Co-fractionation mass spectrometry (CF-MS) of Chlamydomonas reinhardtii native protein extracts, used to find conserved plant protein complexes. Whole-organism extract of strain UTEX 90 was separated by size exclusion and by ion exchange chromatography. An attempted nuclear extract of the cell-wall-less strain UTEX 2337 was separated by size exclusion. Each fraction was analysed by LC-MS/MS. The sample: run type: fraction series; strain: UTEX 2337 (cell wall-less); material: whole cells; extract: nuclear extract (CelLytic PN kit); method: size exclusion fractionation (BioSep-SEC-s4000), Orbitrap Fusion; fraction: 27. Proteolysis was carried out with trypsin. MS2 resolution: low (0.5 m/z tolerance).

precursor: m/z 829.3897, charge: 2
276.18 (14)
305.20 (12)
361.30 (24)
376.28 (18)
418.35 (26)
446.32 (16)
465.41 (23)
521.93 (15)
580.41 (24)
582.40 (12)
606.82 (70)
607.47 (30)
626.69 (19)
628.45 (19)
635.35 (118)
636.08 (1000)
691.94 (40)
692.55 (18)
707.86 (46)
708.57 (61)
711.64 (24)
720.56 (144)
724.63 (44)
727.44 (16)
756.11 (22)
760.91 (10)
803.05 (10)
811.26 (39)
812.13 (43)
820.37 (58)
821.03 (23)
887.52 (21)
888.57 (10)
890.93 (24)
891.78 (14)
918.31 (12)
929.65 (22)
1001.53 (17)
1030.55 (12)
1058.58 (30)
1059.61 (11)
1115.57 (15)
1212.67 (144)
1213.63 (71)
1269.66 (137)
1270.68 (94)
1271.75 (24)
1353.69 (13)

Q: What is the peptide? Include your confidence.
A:
1) FAGLGPGGNC(cam)FGFAGTK	99%

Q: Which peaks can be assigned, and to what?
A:
m/z 376.28: y4
m/z 580.41: y6 +GF
m/z 727.44: y7 +F
m/z 887.52: y8 +C(cam)
m/z 1058.58: y10 +GN
m/z 1212.67: y12 +PG
m/z 606.82: y12++
m/z 1269.66: y13 +G
m/z 635.35: y13++
m/z 691.94: y14++ +L
m/z 720.56: y15++ +G
m/z 756.11: y16++ +A
m/z 1353.69: b14
m/z 711.64: y15-H2O++
m/z 361.30: a4
m/z 418.35: a5
m/z 888.57: y8 isotope
m/z 1059.61: y10 isotope
m/z 1213.63: y12 isotope
m/z 1270.68: y13 isotope